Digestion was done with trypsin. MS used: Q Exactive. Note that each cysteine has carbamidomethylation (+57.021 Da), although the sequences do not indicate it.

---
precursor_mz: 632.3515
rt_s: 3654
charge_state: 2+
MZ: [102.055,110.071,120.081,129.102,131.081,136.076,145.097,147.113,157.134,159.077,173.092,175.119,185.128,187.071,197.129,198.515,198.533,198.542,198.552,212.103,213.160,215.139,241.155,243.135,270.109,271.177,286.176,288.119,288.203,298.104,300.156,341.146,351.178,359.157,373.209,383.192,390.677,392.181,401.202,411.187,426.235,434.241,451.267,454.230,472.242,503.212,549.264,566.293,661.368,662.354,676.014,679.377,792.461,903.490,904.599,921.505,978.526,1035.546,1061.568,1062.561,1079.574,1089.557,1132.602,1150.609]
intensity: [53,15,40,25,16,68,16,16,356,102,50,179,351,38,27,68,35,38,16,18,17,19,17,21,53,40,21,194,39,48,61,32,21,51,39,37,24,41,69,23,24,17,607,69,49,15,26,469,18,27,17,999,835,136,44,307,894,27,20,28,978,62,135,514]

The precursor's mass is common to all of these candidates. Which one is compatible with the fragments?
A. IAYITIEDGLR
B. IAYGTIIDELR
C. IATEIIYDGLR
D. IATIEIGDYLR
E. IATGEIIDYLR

Candidate E, IATGEIIDYLR.

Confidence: very strong
Matched peaks: 175.119 -> y(1) +R, 288.203 -> y(2) +L, 451.267 -> y(3) +Y, 566.293 -> y(4) +D, 679.377 -> y(5) +I, 792.461 -> y(6) +I, 921.505 -> y(7) +E, 978.526 -> y(8) +G, 1079.574 -> y(9) +T, 1150.609 -> y(10) +A, 185.128 -> b(2) +IA, 286.176 -> b(3) +T, 472.242 -> b(5) +GE, 271.177 -> y(2)-17, 434.241 -> y(3)-17, 549.264 -> y(4)-17, 661.368 -> y(5)-18, 662.354 -> y(5)-17, 903.490 -> y(7)-18, 1061.568 -> y(9)-18, 1132.602 -> y(10)-18, 454.230 -> b(5)-18, 157.134 -> a(2), 131.081 -> int TG-28, 145.097 -> int AT-28, 159.077 -> int TG, 173.092 -> int AT, 187.071 -> int GE, 215.139 -> int EI-28, 243.135 -> int EI, 270.109 -> int TGE-18, 288.119 -> int TGE, 300.156 -> int GEI, 359.157 -> int ATGE, 392.181 -> int IDY, 401.202 -> int TGEI, 102.055 -> Imm-E, 136.076 -> Imm-Y